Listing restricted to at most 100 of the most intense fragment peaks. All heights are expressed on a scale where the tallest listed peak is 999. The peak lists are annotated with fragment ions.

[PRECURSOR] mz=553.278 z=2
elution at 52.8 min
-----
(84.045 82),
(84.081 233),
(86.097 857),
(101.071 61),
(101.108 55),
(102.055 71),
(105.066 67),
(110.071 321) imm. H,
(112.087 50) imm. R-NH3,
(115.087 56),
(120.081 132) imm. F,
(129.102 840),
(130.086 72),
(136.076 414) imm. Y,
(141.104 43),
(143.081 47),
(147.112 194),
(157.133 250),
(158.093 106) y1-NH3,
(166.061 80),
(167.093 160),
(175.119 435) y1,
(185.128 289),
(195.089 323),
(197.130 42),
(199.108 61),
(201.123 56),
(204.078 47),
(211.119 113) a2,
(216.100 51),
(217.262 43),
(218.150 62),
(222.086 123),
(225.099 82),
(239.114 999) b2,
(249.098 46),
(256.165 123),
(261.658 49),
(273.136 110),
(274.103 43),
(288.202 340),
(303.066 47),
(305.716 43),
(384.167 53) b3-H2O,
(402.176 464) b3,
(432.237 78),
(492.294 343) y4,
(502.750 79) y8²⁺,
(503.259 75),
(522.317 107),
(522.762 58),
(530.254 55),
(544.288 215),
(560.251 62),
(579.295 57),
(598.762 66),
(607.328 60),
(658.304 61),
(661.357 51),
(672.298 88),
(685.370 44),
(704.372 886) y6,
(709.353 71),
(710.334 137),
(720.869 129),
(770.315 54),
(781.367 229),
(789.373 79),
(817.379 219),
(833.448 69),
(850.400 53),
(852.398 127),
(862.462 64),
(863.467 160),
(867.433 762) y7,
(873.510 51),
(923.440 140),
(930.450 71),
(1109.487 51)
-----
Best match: THYPDVFAR - 0.85; else THYPDAFVR - 0.05
Mods: none; Formula: C51H72N14O14; Monoisotopic mass: 1104.5352 Da; Measured neutral mass: 1104.541 Da; Order taken from the database: P4-D5, V6-A8

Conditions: Material from Homo sapiens was analysed. The study examines how H3.3K27M oncohistones drive CREB5/ID1 expression to sustain stem-like states in diffuse intrinsic pontine glioma (DIPG) cells, and how CREB5 works with the chromatin remodeler BRG1. This dataset is an anti-Flag immunoprecipitation mass spectrometry experiment in DIPG cells, comparing a Flag-tagged bait with an empty vector control. The sample: material: cells; extract: anti-Flag immunoprecipitation. Digestion protease: trypsin. Instrument: Q Exactive HF (fragmentation by HCD).